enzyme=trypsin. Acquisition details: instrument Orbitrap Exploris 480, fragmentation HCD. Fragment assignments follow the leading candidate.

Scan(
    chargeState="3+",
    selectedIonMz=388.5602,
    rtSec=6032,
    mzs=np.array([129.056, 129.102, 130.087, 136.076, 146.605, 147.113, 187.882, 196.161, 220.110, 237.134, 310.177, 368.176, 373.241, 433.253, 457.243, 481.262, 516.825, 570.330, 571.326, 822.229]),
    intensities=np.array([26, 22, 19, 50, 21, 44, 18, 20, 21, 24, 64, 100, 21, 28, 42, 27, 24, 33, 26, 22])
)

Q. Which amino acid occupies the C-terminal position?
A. K (lysine).

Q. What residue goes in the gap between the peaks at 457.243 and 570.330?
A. The spacing of 113.087 matches leucine or isoleucine (L/I), whose residue mass is 113.084.

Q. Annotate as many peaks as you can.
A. 147.11 -> y1, 310.18 -> y2, 457.24 -> y3, 570.33 -> y4, 368.18 -> b3, 481.26 -> b4, 129.10 -> y1-H2O, 130.09 -> y1-NH3, 237.13 -> internal-VH, 136.08 -> Y immonium

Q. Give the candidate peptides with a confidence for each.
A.
* MVHILLFYK: 99%

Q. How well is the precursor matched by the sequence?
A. m/z (calc) = 388.5597; error = +1.3 ppm.

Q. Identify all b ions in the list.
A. b3 and b4.